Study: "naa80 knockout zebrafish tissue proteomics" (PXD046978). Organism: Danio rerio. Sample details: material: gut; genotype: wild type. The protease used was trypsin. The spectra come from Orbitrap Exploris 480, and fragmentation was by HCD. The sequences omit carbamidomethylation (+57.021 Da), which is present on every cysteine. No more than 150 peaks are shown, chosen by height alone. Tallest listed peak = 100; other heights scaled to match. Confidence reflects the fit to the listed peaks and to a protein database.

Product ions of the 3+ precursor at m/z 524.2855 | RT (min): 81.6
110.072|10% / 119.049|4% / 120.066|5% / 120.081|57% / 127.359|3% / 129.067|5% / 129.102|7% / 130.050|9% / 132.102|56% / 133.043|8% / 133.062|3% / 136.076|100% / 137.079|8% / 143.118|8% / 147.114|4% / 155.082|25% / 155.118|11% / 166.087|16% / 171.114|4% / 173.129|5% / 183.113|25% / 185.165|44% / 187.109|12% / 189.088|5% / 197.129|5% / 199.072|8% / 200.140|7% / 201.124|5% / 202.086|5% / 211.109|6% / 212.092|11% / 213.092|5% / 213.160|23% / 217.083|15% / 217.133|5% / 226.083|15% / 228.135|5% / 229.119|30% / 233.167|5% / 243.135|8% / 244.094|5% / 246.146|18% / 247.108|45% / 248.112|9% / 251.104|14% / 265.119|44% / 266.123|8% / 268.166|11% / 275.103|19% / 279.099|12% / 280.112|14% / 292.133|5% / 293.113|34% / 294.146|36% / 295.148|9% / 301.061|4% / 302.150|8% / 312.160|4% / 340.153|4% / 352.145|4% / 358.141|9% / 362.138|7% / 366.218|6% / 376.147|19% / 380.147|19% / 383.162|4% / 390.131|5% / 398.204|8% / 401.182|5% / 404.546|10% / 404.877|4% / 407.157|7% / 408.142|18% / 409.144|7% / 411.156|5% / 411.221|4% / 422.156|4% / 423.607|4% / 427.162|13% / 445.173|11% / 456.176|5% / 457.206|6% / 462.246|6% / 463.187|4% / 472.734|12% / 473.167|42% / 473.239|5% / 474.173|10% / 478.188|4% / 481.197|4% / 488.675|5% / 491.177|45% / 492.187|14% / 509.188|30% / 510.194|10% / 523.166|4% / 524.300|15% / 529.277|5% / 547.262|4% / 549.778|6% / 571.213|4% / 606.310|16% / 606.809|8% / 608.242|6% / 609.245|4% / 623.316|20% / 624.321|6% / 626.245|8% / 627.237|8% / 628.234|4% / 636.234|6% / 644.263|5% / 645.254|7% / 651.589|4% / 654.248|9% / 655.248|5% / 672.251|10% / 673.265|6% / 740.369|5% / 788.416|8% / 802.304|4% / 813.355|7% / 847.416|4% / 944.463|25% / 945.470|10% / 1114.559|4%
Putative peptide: VIFPGLPSHPQHEL, 0.99
Mods: none | Chemical formula: C74H111N19O19 | Calculated monoisotopic mass: 1569.8304 Da | Precursor error: +2.7 ppm | Explained intensity: 24% | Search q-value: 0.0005 | Neutral mass: 1569.835 Da
Fragment matches: Imm-H 110.07, Imm-F 120.08, y1+ 132.10, a2+ 185.17, b2+ 213.16, y2-H2O+ 243.14, int(PGL) 268.17, int(FPG) 302.15, y5++ 312.16, y3+ 398.20, y11+++ 404.55, y11+++ 13C 404.88, y8++ 472.73, y8++ 13C 473.24, y9++ 529.28, int(PSHPQ) 547.26, y11++ 606.31, y11++ 13C 606.81, y5+ 623.32, y5+ 13C 624.32, y7+ 847.42, y8+ 944.46, y8+ 13C 945.47, y10+ 1114.56